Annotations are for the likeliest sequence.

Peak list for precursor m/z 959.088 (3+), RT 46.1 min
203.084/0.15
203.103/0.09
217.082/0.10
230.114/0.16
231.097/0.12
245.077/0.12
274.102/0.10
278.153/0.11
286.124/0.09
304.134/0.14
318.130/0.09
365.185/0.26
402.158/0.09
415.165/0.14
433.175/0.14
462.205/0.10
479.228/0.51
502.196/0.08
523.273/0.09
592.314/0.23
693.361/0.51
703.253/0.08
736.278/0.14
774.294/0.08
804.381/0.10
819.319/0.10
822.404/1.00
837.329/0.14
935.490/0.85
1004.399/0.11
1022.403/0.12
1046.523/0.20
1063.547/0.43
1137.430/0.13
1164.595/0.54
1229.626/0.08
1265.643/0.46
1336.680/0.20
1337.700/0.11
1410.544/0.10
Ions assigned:
278.153	y(2) +MK
365.185	y(3) +S
479.228	y(4) +N
592.314	y(5) +L
693.361	y(6) +T
822.404	y(7) +E
935.490	y(8) +I
1063.547	y(9) +Q
1164.595	y(10) +T
1265.643	y(11) +T
1336.680	y(12) +A
203.084	b(2) +MA
304.134	b(3) +T
433.175	b(4) +E
736.278	b(7) +STD
837.329	b(8) +T
1022.403	b(11) +GGA
1137.430	b(12) +D
1410.544	b(15) +TGD
462.205	y(4)-NH3
1046.523	y(9)-NH3
523.273	y(9)-H2O++
286.124	b(3)-H2O
415.165	b(4)-H2O
502.196	b(5)-H2O
819.319	b(8)-H2O
1004.399	b(11)-H2O
203.103	internal TT
217.082	internal ES
230.114	internal TQ
231.097	internal TE
245.077	internal DE
274.102	internal DTG
318.130	internal TES
Peptide matches: {"MATESTDTGGADTGDEATTQIETLNSMK": "99%"}
Modifications: none | Molecular formula: C113H187N31O52S2 | Calculated mass: 2874.2383 Da | Matched intensity: 94% | Bond coverage: 19 of 27 | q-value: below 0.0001 | Taxon: Frankia alni | Residues the ladder does not order: M1-A2, S5-D7, G9-A11, T13-D15, M27-K28

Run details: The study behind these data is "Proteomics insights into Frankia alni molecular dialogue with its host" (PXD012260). The sample originates from Frankia alni ACN14a. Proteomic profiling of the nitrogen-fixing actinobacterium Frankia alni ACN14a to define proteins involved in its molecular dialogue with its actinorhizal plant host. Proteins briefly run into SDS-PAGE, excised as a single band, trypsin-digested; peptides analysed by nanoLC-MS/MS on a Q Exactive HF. Recorded for this sample: strain: ACN14a. The protease used was trypsin.